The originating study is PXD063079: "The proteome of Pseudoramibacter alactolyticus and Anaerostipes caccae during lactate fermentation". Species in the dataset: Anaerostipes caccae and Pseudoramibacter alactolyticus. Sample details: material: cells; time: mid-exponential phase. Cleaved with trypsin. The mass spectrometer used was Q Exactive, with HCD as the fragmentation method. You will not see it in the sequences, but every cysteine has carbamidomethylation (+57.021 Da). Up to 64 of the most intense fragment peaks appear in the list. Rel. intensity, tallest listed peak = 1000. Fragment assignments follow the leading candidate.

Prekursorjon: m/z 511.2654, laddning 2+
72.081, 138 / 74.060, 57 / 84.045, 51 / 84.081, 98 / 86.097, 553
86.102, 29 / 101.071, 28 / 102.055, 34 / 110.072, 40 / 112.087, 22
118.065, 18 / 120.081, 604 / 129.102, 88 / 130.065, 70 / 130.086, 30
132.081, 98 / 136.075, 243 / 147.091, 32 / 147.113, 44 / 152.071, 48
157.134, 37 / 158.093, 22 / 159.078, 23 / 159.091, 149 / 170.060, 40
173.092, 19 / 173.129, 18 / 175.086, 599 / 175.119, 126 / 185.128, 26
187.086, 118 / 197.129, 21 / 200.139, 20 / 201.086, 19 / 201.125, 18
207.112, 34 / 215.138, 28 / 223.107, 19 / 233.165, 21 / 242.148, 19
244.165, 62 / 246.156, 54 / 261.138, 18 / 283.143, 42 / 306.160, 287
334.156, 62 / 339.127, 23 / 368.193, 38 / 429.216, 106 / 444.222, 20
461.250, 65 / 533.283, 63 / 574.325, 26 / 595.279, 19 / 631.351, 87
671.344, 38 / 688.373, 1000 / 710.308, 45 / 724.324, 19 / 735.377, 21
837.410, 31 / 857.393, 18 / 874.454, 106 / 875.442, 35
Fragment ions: 175.12 is y1 +R, 461.25 is y4 +NAT, 574.33 is y5 +L, 631.35 is y6 +G, 688.37 is y7 +G, 874.45 is y8 +W, 334.16 is b2 +FW, 158.09 is y1-NH3, 444.22 is y4-NH3, 671.34 is y7-NH3, 429.22 is y8-NH3++, 306.16 is a2, 173.09 is int(AT), 74.06 is immonium T, 86.10 is immonium L/I, 112.09 is immonium R-NH3, 120.08 is immonium F, 159.09 is immonium W
Suggested sequence: FWGGLNATR - 99%
PTMs: none
Precursor error: +2.1 ppm
Share of listed intensity explained: 56%
Bond coverage: 6 of 8
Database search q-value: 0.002
Organism: Pseudoramibacter alactolyticus
Neutral mass: 1020.516 Da